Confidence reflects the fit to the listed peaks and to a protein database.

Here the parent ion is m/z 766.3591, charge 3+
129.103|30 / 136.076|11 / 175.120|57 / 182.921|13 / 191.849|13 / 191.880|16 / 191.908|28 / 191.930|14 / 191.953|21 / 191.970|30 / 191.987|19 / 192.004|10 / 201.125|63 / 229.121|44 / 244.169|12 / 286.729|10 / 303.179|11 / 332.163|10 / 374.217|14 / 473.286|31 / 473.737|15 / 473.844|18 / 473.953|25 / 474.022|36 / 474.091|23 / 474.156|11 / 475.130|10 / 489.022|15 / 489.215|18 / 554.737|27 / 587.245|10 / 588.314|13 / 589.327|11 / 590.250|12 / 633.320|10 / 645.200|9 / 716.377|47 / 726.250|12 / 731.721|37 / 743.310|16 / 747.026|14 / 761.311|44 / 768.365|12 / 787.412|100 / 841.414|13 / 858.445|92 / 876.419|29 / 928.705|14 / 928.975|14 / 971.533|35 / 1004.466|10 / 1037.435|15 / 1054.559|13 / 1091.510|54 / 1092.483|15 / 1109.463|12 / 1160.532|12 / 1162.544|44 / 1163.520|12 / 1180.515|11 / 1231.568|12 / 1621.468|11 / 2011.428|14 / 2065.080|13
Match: ADRDESSP(+15.99)YAAM(+15.99)LAAQDVAQR
Conf.: likely
Peak annotations: imm Y at 136.076, y1 at 175.120, y2 at 303.179, int. AM(+15.99)L at 332.163, y3 at 374.217, y4 at 473.286, b10++ at 554.737, b5 at 587.245, y5 at 588.314, b11++ at 590.250, y6 at 716.377, b7 at 761.311, y7 at 787.412, y8-NH3 at 841.414, y8 at 858.445, y9 at 971.533, b9 at 1037.435

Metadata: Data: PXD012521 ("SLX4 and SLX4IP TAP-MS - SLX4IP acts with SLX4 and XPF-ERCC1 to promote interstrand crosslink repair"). Taxon: Homo sapiens. The sample: strain: HEK293T; material: cells; genotype: stable expression of C-terminal SFB-tagged SLX4IP; treatment: mitomycin C; dose: 100 ng/ml; time: 24 h; extract: tandem affinity purification (streptavidin and S-protein beads). Enzyme used for proteolysis: trypsin. MS2 spectra: HCD, acquired on Q Exactive.